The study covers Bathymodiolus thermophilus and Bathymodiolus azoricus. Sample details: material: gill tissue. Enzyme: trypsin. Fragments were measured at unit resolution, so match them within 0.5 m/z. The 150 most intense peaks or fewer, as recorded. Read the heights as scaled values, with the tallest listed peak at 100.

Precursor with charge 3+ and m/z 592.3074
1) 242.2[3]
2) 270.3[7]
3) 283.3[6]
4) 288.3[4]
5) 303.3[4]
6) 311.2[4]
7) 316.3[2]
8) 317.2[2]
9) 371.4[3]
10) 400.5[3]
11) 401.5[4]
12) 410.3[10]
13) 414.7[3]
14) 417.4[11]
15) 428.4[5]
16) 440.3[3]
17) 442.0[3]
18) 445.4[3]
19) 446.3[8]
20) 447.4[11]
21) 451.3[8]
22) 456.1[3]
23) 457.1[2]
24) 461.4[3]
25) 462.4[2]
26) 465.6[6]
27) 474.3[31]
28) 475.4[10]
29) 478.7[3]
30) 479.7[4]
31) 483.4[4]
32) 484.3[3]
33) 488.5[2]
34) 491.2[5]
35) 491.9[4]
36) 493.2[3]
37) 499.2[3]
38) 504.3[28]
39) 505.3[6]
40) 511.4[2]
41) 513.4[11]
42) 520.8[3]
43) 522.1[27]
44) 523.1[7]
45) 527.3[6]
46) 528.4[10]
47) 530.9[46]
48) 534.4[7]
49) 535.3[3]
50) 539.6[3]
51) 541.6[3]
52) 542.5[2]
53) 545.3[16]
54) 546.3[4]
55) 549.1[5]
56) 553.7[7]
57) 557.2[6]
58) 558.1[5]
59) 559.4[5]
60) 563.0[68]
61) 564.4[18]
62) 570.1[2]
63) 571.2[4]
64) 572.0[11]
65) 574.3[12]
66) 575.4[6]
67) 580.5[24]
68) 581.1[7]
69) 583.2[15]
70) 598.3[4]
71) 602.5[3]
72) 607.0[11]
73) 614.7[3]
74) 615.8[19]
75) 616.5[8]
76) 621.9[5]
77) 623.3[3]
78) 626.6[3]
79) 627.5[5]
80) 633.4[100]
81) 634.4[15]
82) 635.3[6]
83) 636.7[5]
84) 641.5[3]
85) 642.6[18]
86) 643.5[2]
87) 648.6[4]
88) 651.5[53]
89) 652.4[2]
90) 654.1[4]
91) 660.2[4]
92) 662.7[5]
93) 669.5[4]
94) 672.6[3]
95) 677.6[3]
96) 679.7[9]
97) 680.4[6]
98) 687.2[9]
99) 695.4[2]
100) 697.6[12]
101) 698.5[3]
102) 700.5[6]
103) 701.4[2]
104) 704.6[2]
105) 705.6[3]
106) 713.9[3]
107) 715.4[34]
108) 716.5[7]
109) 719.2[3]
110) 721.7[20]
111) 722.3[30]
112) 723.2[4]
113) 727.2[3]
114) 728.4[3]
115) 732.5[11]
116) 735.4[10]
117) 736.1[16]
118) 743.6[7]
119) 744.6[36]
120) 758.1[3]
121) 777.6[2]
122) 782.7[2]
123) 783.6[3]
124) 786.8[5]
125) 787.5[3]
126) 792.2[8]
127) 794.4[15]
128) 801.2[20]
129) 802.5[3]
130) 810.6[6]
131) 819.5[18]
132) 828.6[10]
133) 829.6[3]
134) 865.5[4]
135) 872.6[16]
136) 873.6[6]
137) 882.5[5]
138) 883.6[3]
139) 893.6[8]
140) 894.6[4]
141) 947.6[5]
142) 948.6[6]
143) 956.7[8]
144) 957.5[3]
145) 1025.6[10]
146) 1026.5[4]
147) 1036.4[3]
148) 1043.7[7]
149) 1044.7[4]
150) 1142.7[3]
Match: SSLWAGLLQSVESNQR (0.99)
Formula: C76H123N23O26; Calculated mass: 1773.9010 Da; Share of listed intensity explained: 49%; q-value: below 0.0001; Precursor neutral mass: 1773.900 Da
What each peak is:
m/z 288.3: b3
m/z 410.3: y7++
m/z 417.4: y3
m/z 474.3: b4 or y8++
m/z 504.3: y4
m/z 505.3: y4 13C
m/z 513.4: b10-H2O++
m/z 530.9: y9++
m/z 545.3: b5
m/z 546.3: b5 13C
m/z 563.0: b11-H2O++
m/z 572.0: b11++
m/z 574.3: a6
m/z 607.0: y11-H2O++
m/z 615.8: y11++
m/z 633.4: y5
m/z 634.4: y5 13C
m/z 642.6: y12-H2O++
m/z 651.5: y12++
m/z 715.4: b7
m/z 716.5: b7 13C
m/z 732.5: y6
m/z 735.4: y13-H2O++
m/z 744.6: y13++
m/z 801.2: y14++ or b15++
m/z 819.5: y7
m/z 828.6: b8
m/z 829.6: b8 13C
m/z 947.6: y8
m/z 1025.6: b10-H2O
m/z 1043.7: b10
m/z 1044.7: b10 13C
m/z 1142.7: b11